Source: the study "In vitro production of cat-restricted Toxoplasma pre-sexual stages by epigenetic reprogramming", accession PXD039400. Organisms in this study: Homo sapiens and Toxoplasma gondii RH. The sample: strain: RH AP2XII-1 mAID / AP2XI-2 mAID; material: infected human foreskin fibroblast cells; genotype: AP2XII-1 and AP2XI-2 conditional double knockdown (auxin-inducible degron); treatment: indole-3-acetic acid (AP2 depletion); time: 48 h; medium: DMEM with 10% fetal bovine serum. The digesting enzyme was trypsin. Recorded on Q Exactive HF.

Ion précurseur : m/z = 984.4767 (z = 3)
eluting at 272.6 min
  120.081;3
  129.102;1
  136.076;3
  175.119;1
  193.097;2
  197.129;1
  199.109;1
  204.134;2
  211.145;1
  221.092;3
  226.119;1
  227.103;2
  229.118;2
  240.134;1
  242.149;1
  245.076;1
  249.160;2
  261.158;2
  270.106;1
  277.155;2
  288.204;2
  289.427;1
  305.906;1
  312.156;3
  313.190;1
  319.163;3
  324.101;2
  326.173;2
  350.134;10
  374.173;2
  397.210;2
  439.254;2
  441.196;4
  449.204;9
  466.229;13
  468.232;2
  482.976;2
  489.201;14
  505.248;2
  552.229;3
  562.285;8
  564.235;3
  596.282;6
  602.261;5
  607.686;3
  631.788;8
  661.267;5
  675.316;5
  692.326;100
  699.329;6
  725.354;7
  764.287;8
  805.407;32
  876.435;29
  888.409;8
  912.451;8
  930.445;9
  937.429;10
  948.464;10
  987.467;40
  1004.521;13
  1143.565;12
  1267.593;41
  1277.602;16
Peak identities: 204.134 y2, 319.163 y3, 466.229 y4, 221.092 b2, 350.134 b3, 449.204 b4, 562.285 b5, 725.354 b6, 129.102 y1-18, 193.097 a2, 120.081 immonium F, 136.076 immonium Y
Proposed peptide: GYEVIYMTDPIDEYAVQQLKEFDGK
Confidence in the match: probable
Other possibilities: none
PTMs: none
Molecular formula: C134H199N29O44S
Theoretical neutral mass: 2950.3946 Da
Mass error: +4.6 ppm
Matched intensity: 13%
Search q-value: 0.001
Protein: Heat shock protein 90 (BN1205_082150, A0A0F7V6Y1)
Neutral mass: 2950.408 Da
Residues the ladder does not order: G1-Y2, M7-E21, G24-K25